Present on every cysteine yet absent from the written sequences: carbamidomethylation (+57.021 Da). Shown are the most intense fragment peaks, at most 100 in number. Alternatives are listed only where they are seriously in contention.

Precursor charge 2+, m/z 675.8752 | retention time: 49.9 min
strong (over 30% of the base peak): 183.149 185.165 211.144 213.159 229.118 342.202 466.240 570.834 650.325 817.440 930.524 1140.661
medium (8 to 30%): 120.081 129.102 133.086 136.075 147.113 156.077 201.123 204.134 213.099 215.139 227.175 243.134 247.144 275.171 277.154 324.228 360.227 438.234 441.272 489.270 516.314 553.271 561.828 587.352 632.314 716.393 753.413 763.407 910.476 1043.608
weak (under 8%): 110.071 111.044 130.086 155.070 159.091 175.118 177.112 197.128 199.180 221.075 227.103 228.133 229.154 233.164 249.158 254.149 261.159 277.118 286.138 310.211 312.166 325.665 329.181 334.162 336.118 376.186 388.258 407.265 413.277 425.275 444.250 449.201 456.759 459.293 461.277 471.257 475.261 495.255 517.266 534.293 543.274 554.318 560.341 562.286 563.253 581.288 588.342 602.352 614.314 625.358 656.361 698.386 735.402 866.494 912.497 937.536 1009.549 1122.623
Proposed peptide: VELVFIPSPGVGH (prob. 99%)
Modifications: none
Mass error: +1.1 ppm
Explained intensity: 34%
Bond coverage: 10 of 12
Precursor neutral mass: 1349.736 Da
Peaks accounted for:
mz,ion
110.071,Imm-H
120.081,Imm-F
156.077,y1
201.123,a2
213.099,y2
229.118,b2
254.149,int PGV
312.166,y3
325.665,y7^2+
342.202,b3
360.227,int LVF
413.277,a4
438.234,int PSPGV
441.272,b4
466.240,y5
489.270,int ELVF
495.255,int PSPGVG
553.271,y6
560.341,a5
588.342,b5
632.314,y7-18
650.325,y7
763.407,y8
910.476,y9
1009.549,y10
1122.623,y11

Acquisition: The sample originates from Arabidopsis thaliana. Sample details: material: anthers; time: flower stage 12-15; genotype: wild type; extract: anti-FLAG immunoprecipitation. Protease: trypsin. Fragmentation was carried out by HCD, with LTQ as the instrument.